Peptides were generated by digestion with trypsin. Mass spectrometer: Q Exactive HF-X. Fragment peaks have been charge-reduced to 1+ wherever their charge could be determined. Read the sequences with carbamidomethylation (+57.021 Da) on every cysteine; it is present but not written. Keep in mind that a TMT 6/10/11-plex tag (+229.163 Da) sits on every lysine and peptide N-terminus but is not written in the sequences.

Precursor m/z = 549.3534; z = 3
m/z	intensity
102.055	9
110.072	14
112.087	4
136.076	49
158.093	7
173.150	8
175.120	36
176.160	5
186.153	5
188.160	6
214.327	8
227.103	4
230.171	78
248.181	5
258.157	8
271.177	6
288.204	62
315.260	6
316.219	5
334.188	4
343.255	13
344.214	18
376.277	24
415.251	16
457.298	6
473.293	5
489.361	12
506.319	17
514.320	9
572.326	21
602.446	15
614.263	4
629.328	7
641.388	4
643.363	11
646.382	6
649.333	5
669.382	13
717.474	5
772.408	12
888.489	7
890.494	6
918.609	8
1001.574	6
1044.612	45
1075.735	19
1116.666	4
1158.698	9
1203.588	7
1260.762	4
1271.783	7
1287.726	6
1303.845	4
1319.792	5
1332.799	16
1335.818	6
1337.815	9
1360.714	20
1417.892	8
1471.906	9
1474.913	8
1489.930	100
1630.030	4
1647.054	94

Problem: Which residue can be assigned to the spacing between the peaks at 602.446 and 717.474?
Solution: For a gap of 115.028, the match is aspartate (D), with residue mass 115.027.

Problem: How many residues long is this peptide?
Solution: The peptide is 8 residues long.

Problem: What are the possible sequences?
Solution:
1. NLDKDILK (prob. 0.99)

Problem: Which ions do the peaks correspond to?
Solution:
tag ion 230.171
a1 316.219
b1 344.214
y1 376.277
b2 457.298
y2 489.361
b3 572.326
y3 602.446
y4 717.474
b5 1044.612

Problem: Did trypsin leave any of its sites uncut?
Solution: Total missed: 1 (after K4).